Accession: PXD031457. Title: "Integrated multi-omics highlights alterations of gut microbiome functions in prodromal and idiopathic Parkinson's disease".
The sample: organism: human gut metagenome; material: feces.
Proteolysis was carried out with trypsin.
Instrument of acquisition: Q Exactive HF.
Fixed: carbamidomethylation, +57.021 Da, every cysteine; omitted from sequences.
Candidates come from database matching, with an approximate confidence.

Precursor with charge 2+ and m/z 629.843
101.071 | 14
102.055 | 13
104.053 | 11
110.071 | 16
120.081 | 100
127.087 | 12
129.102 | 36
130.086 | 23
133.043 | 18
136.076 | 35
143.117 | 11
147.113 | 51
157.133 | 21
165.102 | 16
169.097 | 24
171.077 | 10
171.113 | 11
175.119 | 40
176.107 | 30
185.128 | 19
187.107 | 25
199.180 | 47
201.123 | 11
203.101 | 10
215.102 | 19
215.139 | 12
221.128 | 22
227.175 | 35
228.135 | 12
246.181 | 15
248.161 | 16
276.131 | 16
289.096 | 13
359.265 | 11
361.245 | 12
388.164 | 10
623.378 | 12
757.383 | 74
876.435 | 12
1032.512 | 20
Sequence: LIFQPAEEGVR
Reliability: probable, 90%
PTMs: none
Formula: C57H91N15O17
Monoisotopic mass: 1257.6717 Da
Explained intensity: 38%
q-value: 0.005
Precursor neutral mass: 1257.671 Da
Order not shown by the fragments: F3-Q4, P5-V10
What each peak is:
175.119: y1
757.383: y7
1032.512: y9
227.175: b2
199.180: a2
101.071: imm(Q)
102.055: imm(E)
120.081: imm(F)